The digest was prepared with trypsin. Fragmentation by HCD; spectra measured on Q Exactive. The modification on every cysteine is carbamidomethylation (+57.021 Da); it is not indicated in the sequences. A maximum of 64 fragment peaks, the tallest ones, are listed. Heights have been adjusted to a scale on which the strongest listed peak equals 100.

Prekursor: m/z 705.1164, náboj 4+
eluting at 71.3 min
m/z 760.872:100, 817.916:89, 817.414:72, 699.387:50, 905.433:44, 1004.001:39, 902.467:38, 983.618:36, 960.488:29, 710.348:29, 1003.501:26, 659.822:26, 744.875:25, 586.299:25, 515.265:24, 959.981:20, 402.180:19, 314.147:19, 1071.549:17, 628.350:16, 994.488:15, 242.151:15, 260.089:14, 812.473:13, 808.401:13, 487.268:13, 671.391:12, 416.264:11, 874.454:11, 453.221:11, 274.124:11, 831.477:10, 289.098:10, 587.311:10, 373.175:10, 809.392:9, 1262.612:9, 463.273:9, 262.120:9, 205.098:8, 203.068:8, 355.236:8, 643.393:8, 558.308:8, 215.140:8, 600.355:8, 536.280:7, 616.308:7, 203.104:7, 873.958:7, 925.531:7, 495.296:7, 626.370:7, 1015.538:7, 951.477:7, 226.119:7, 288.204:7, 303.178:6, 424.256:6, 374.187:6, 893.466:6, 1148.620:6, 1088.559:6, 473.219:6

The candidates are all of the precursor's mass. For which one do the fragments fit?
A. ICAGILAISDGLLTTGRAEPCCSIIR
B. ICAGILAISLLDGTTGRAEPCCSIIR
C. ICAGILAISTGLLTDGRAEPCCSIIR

A, sequence ICAGILAISDGLLTTGRAEPCCSIIR. b and y ions that find a matching peak: 18 for A, 14 for B and 12 for C.

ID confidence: near certain
Annotation: 203.068 is internal-SD | 203.104 is internal-TT | 215.140 is internal-LT | 242.151 is internal-AGI | 260.089 is internal-SDG | 274.124 is b2 | 288.204 is y2 | 289.098 is internal-CAG | 355.236 is internal-AGIL | 373.175 is internal-ISDG | 374.187 is a4 | 402.180 is b4 | 453.221 is y7^2 | 487.268 is a5 | 515.265 is b5 | 600.355 is a6 | 628.350 is b6 | 659.822 is y11^2 | 671.391 is a7 | 699.387 is b7 | 710.348 is y12^2 | 760.872 is y13^2 | 808.401 is y14-18^2 | 812.473 is b8 | 817.414 is y14^2 | 817.916 is y14^2 M+1 | 873.958 is y15^2 | 874.454 is y15^2 M+1 | 893.466 is y16-18^2 | 902.467 is y16^2 | 905.433 is y7 | 959.981 is y17^2 | 960.488 is y17^2 M+1 | 994.488 is y18-18^2 | 1003.501 is y18^2 | 1004.001 is y18^2 M+1 | 1071.549 is b11